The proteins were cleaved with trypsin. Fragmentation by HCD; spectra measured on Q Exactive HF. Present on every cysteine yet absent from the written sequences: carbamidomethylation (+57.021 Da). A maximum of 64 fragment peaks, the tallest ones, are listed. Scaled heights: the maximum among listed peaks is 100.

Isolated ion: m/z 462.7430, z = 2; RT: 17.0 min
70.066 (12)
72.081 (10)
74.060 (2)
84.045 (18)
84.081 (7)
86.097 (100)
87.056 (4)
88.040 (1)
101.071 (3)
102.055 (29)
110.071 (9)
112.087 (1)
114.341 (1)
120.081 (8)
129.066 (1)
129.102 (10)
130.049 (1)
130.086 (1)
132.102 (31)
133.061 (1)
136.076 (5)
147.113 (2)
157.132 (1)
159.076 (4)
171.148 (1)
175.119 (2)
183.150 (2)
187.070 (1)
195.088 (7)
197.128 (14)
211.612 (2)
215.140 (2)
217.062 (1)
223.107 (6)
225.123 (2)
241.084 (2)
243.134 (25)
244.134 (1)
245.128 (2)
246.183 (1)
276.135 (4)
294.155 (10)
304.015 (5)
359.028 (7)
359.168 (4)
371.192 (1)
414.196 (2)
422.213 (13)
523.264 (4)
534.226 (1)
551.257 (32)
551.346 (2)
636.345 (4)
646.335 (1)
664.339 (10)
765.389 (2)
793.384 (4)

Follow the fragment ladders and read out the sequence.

Precursor at m/z 462.7430 and 2+, hence neutral mass 923.471 Da.

Beginning at a proton (1.007), read the b ions from the N-terminus:
b2 195.088: +194.081 = maybe G + H; order not shown
b3 294.155: +99.067 = V
b4 422.213: +128.058 = Q
b5 551.257: +129.044 = E
b6 664.339: +113.082 = L/I
b7 793.384: +129.045 = E
MH+ - H2O - last b ion: 113.08 = L/I

Result: [gap 194.081]VQELEL, incomplete where a mass is shown. L stands for leucine or isoleucine, which have the same mass.

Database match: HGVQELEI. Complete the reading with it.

HG accounts for the 194.081 gap (calc. 194.080).
Total: 923.471 Da calculated, 923.471 Da from the precursor.

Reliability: 0.95
Peak labels: 132.102 (y(1)) | 195.088 (b(2)) | 294.155 (b(3)) | 422.213 (b(4)) | 211.612 (b(4)^2) | 551.257 (b(5)) | 276.135 (b(5)^2) | 664.339 (b(6)) | 793.384 (b(7)) | 243.134 (y(2)-18) | 534.226 (b(5)-17) | 646.335 (b(6)-18) | 523.264 (a(5)) | 636.345 (a(6)) | 765.389 (a(7)) | 371.192 (int. QEL) | 414.196 (int. GVQE) | 72.081 (V immonium) | 84.045 (E-18 immonium) | 86.097 (L/I immonium) | 101.071 (Q immonium) | 102.055 (E immonium) | 110.071 (H immonium)